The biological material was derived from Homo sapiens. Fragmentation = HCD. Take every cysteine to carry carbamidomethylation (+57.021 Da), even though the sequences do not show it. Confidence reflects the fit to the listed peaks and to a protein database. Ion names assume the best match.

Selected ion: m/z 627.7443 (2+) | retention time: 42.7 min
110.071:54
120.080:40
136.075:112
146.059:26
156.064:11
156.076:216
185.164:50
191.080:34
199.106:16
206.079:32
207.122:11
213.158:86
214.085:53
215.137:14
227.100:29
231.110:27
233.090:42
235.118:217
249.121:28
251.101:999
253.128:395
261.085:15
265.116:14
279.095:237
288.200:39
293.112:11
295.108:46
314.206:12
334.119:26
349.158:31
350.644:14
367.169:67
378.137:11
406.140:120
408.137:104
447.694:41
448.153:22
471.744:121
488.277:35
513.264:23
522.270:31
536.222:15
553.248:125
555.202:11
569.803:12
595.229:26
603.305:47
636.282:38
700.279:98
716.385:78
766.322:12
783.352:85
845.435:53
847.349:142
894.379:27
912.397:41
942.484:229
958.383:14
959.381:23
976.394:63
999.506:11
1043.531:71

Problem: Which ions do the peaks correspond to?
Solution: 156.076 = y1 +H, 253.128 = y2 +P, 367.169 = y3 +N, 553.248 = y4 +W, 700.279 = y5 +M(ox), 350.644 = y5++, 847.349 = y6 +F, 976.394 = y7 +E, 279.095 = b2 +DY, 408.137 = b3 +E, 555.202 = b4 +F, 235.118 = y2-H2O, 349.158 = y3-H2O, 536.222 = y4-NH3, 636.282 = y5-CH4SO, 783.352 = y6-CH4SO, 912.397 = y7-CH4SO, 958.383 = y7-H2O, 261.085 = b2-H2O, 251.101 = a2, 265.116 = int YE-CO, 293.112 = int YE, 295.108 = int FM(ox), 334.119 = int M(ox)W, 595.229 = int FM(ox)WN, 110.071 = immonium H, 120.080 = immonium F, 136.075 = immonium Y

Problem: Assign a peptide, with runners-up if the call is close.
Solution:
- DYEFM(ox)WNPH, probability 99%

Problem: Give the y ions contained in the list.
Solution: y1, y2, y3, y4, y5, y6 and y7.

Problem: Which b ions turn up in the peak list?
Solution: b2, b3 and b4.